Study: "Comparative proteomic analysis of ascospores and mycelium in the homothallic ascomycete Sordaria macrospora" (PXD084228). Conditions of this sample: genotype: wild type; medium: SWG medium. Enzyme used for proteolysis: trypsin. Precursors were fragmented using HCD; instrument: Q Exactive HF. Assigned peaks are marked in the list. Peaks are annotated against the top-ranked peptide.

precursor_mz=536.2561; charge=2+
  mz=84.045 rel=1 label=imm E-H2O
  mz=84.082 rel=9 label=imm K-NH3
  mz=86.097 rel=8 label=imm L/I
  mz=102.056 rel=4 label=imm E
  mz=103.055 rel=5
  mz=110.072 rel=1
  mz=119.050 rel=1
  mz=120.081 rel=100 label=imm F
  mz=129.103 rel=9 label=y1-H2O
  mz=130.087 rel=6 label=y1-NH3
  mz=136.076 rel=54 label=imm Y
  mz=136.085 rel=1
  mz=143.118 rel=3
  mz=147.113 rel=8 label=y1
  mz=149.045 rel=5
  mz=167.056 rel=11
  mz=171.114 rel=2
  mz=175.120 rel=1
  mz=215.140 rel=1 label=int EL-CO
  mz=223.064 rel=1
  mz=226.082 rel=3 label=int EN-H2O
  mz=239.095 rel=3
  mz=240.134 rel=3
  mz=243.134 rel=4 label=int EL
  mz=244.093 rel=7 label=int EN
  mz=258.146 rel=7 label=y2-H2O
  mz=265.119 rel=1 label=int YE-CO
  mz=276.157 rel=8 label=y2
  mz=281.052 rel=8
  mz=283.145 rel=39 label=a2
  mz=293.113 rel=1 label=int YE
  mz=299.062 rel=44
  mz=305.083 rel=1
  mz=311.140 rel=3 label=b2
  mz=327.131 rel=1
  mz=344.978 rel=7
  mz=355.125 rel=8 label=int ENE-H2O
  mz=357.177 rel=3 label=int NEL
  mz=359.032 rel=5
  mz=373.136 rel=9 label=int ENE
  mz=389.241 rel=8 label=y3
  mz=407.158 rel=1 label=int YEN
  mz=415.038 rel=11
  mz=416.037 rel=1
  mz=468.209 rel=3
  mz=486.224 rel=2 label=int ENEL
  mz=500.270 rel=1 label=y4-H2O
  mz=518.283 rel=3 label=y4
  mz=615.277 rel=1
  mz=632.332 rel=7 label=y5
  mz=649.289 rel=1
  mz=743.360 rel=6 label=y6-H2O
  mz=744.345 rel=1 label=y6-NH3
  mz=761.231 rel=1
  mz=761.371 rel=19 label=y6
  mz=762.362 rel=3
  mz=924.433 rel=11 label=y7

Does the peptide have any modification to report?
No, none to report.

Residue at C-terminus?
K, that is, lysine.

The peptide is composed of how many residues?
It has 8 residues.

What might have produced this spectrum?
FYENELEK, probability 99%

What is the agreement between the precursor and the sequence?
The computed m/z is 536.2533; the error is therefore +5.2 ppm.

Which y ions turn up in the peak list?
y1, y2, y3, y4, y5, y6 and y7.